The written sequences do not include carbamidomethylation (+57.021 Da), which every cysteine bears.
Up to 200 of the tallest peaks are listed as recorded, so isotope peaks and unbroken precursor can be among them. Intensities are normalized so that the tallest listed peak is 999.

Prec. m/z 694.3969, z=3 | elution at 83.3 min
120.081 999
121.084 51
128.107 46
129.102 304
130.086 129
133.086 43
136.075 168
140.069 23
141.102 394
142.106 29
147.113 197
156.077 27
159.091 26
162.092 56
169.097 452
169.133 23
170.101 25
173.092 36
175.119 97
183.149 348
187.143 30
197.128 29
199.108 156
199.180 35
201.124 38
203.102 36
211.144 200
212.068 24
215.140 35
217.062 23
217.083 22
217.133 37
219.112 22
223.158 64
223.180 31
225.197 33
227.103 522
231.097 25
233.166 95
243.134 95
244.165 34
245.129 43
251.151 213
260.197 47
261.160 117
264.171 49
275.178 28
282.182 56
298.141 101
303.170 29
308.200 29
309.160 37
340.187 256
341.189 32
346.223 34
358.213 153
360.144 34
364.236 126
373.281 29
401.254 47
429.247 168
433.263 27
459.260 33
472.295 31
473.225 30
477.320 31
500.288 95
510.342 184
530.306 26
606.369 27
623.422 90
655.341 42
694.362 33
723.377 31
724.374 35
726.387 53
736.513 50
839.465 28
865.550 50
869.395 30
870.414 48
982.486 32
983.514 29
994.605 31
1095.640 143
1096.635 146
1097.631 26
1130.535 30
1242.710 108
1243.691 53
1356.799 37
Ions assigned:
147.113: y1 +K
260.197: y2 +L
373.281: y3 +L
187.143: y3^2
510.342: y4 +H
623.422: y5 +L
736.513: y6 +L
865.550: y7 +E
994.605: y8 +E
1095.640: y9 +T
1242.710: y10 +F
169.097: b2 +AP
282.182: b3 +I
429.247: b4 +F
500.288: b5 +A
726.387: b7 +PE
839.465: b8 +L
129.102: y1-18
130.086: y1-17
264.171: b3-18
141.102: a2
401.254: a4
472.295: a5
183.149: internal PI-28
199.108: internal PE-28
203.102: internal TE-28
211.144: internal PI
215.140: internal EL-28
219.112: internal FA
227.103: internal PE
231.097: internal TE
233.166: internal IF-28
243.134: internal EL
251.151: internal LH
261.160: internal IF
298.141: internal APE
340.187: internal PEL
358.213: internal PIF
360.144: internal TEE
364.236: internal LLH
473.225: internal TEEL
477.320: internal LLHL
655.341: internal PIFAPE
120.081: immonium F
121.084: immonium F isotope
142.106: a2 isotope
170.101: b2 isotope
341.189: internal PEL isotope
1096.635: y9 isotope
1097.631: y9 2nd isotope
Best candidate: APIFAPELFTEELLHLLK
ID confidence: 99%
PTMs: none
Chemical formula: C101H157N21O26
Calculated monoisotopic mass: 2080.1609 Da
Intensity explained: 81%
Bond coverage: 15 of 17
Observed mass: 2080.169 Da
Stretches of unproven order: A1-P2, P6-E7

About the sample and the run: The sample is from Treponema denticola ATCC 35405. The sample: strain: ATCC 35405. The protein sample was treated with trypsin for digestion. Note that the data were acquired on Q Exactive with HCD fragmentation.